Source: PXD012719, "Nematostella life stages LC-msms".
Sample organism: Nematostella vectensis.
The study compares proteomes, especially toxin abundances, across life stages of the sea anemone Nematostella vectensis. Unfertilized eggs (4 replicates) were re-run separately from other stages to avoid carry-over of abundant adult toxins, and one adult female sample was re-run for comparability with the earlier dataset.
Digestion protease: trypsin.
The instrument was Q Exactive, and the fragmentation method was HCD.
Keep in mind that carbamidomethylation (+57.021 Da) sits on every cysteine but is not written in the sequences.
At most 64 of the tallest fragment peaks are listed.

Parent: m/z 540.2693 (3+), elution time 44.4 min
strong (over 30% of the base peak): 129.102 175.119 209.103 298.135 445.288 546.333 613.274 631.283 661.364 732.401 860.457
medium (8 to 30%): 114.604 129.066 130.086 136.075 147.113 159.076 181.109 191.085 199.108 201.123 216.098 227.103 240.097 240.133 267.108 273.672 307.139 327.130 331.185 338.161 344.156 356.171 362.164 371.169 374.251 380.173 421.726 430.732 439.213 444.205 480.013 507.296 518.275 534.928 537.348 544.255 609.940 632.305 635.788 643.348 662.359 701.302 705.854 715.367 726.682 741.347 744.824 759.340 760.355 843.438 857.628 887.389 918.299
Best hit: HAFTSSQQADTAAKR
ID confidence: 99%
Modifications: none | Formula: C67H107N23O24 | Theoretical neutral mass: 1617.7859 Da | Precursor error: +0.1 ppm | Intensity explained: 61% | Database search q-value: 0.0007 | Organism: Nematostella vectensis | Observed mass: 1617.786 Da | Stretches of unproven order: H1-A2, T4-S5, A13-K14
Labelled peaks:
732.401: y7
209.103: b2
661.364: y6
546.333: y5
175.119: y1
613.274: b6-H2O
860.457: y8
445.288: y4
631.283: b6
843.438: y8-NH3
338.161: b3-H2O
544.255: b5
371.169: b7-H2O++
374.251: y3
380.173: b7++
444.205: b8++
705.854: y13++
430.732: y8++
216.098: int(SQ)
273.672: y5++
643.348: y6-H2O
307.139: b6-H2O++
715.367: y7-NH3
759.340: b7
356.171: b3
439.213: b4-H2O
181.109: a2
331.185: y6++
421.726: y8-H2O++
344.156: int(SQQ)